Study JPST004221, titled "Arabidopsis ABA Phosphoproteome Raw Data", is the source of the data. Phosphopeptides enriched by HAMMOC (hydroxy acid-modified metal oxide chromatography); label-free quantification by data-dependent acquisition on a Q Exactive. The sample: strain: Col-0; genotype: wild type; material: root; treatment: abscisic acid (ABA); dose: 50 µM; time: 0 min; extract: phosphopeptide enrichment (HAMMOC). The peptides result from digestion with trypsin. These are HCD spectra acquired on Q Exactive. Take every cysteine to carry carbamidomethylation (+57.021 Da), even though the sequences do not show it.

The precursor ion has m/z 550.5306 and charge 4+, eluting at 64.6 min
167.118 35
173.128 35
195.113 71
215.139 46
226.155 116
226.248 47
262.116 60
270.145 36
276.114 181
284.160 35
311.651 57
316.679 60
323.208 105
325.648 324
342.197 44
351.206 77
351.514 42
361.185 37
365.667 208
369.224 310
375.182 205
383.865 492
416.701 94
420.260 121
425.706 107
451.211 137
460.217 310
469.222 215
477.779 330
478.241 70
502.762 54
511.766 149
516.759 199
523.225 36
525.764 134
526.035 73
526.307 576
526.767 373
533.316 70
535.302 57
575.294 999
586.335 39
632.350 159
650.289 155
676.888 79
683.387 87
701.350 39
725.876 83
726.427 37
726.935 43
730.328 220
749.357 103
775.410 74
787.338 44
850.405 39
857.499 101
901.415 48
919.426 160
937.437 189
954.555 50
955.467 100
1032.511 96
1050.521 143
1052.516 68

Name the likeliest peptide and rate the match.
1. PSDNHVVTSLPPPKPPS[Phospho]PPR (very strong)

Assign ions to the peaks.
internal-PP-28 at 167.12 | internal-PP at 195.11 | internal-PK at 226.16 | b5^2 at 276.11 | y6-98^2 at 316.68 | internal-PPK at 323.21 | b6^2 at 325.65 | y9^3 at 351.51 | y6^2 at 365.67 | y3 at 369.22 | b7^2 at 375.18 | y10^3 at 383.87 | b8-18^2 at 416.70 | internal-PPPK at 420.26 | b8^2 at 425.71 | b9-18^2 at 460.22 | b9^2 at 469.22 | y9-98^2 at 477.78 | y8^2 at 478.24 | b10-18^2 at 516.76 | b10^2 at 525.76 | precursor-98^4 at 526.04 | y10-98^2 at 526.31 | y9^2 at 526.77 | y5-98 at 535.30 | y10^2 at 575.29 | y6-98 at 632.35 | b6 at 650.29 | y13-98^2 at 676.89 | y19^3 at 701.35 | y13^2 at 725.88 | y14-98^2 at 726.43 | y14-98^2+i at 726.94 | y6 at 730.33 | b7 at 749.36 | y14^2 at 775.41 | b8 at 850.41 | y8-98 at 857.50 | b9-18 at 919.43 | b9 at 937.44 | y9-98 at 954.56 | y8 at 955.47 | b10-18 at 1032.51 | b10 at 1050.52